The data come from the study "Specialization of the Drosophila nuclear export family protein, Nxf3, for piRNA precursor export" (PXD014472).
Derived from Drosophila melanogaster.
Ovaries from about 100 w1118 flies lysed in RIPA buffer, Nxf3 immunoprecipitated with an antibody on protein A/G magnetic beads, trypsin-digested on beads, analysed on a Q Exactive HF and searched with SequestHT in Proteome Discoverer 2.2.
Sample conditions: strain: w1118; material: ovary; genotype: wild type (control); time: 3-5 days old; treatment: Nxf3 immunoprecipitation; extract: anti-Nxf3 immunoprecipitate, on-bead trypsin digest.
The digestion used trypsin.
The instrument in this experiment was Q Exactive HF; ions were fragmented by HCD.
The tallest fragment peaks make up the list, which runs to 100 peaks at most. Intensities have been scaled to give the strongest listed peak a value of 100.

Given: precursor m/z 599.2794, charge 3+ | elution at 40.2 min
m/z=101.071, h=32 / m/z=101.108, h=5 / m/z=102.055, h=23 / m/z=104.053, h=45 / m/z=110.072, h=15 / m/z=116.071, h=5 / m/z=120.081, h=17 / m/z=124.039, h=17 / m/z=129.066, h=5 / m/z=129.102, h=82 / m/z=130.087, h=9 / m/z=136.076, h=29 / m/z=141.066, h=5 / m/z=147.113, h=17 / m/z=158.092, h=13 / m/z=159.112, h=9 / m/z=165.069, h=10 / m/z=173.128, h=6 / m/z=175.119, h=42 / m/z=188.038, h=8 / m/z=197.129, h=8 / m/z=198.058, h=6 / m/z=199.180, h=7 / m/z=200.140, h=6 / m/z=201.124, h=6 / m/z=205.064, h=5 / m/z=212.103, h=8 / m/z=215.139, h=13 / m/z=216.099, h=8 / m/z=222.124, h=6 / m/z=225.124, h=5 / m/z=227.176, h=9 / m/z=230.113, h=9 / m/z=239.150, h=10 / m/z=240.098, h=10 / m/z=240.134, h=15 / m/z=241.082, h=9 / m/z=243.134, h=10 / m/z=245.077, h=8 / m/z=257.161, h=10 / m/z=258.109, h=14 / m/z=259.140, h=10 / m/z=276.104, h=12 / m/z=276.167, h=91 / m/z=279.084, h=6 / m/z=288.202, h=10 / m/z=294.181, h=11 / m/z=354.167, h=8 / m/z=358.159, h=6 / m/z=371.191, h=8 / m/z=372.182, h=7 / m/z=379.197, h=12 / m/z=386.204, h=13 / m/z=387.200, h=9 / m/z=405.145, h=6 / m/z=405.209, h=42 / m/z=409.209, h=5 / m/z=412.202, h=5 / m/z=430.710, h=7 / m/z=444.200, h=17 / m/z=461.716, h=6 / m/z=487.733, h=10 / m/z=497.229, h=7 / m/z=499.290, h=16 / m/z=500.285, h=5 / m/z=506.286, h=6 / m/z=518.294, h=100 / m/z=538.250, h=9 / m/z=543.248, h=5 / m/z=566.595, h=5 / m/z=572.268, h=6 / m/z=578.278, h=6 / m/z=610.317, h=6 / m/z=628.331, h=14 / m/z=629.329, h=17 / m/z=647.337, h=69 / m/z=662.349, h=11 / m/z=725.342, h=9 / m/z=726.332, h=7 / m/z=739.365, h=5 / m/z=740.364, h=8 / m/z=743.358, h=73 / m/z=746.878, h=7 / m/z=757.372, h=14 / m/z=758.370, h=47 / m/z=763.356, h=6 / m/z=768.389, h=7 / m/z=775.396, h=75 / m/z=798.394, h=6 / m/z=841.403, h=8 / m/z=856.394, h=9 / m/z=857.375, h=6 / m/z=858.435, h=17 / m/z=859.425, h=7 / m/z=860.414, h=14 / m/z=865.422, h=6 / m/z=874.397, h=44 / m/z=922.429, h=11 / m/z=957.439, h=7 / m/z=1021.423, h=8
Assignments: y1 = 175.119; y2 = 276.167; y3 = 405.209; y4 = 518.294; y5 = 647.337; y6 = 775.396; y7 = 922.429; y7^2 = 461.716; b2 = 257.161; b3 = 386.204; b4 = 499.290; b5 = 628.331; b6 = 743.358; b6^2 = 372.182; b7 = 874.397; y1-NH3 = 158.092; y2-NH3 = 259.140; y3-H2O = 387.200; y4-H2O = 500.285; y5-H2O = 629.329; y6-NH3 = 758.370; y6-H2O^2 = 379.197; y7-CH4SO = 858.435; b2-H2O = 239.150; b2-NH3 = 240.134; b2-H2O^2 = 120.081; b5-H2O = 610.317; b6-H2O = 725.342; b6-NH3 = 726.332; b7-H2O = 856.394; b7-NH3 = 857.375; b8-CH4SO = 957.439; a1 = 101.108; int. EL-CO = 215.139; int. EL-H2O = 225.124; int. QE-CO = 230.113; int. QE-H2O = 240.098; int. EL = 243.134; int. ED = 245.077; int. QE = 258.109; int. M(ox)Q = 276.104; int. MM(ox) = 279.084; int. LED = 358.159; int. QEL = 371.191; int. M(ox)QE = 405.145; imm. Q = 101.071; imm. E = 102.055; imm. M = 104.053
Candidate sequences:
#1 KQELEDMM(ox)QELETR (confidence 99%)
Formula: C72H122N20O29S2
Explained intensity: 67%
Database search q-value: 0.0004
Neutral mass: 1794.816 Da